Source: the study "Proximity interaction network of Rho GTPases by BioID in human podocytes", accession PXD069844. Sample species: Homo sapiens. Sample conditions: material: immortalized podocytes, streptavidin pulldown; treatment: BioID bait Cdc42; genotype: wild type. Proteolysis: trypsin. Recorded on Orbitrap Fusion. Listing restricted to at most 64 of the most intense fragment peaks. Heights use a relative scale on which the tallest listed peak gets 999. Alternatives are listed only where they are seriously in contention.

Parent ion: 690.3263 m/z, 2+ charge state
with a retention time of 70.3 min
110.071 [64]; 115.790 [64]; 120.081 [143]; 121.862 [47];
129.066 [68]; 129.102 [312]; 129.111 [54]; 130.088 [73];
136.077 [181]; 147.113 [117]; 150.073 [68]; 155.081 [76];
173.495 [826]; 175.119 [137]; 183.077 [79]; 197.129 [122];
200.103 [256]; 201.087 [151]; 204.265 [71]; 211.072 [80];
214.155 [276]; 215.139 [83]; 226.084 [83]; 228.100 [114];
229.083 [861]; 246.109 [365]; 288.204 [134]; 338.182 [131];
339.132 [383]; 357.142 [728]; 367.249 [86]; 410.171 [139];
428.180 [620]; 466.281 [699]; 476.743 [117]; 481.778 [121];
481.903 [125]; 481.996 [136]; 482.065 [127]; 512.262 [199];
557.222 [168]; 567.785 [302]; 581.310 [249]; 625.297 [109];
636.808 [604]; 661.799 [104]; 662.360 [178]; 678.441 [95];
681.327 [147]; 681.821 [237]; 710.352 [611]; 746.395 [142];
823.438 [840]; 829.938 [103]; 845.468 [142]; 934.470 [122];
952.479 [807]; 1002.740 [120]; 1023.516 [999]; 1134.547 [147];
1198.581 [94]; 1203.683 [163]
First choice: [Formyl]-EAQAELEDYRK
How sure: 0.85
Mods: formylation on the N-terminus
Formula: C58H90N16O23
Calculated mass: 1378.6365 Da
Explained intensity: 62%
Cleavages seen: 8 of 10
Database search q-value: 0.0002
Protein: Ankycorbin (RAI14, Q9P0K7)
Organism: Homo sapiens
Matched peaks: y1-H2O = 129.102 | y1-NH3 = 130.088 | imm(Y) = 136.077 | y1 = 147.113 | internal AQ = 200.103 | a2 = 201.087 | b2-H2O = 211.072 | b2 = 229.083 | b3-H2O = 339.132 | b3 = 357.142 | b4-H2O = 410.171 | b4 = 428.180 | y3 = 466.281 | y7^2+ = 476.743 | y8^2+ = 512.262 | b5 = 557.222 | y4 = 581.310 | p-H2O^2+ = 681.327 | p-NH3^2+ = 681.821 | y5 = 710.352 | y6 = 823.438 | y7-H2O = 934.470 | y7 = 952.479 | y8 = 1023.516 | y9-NH3 = 1134.547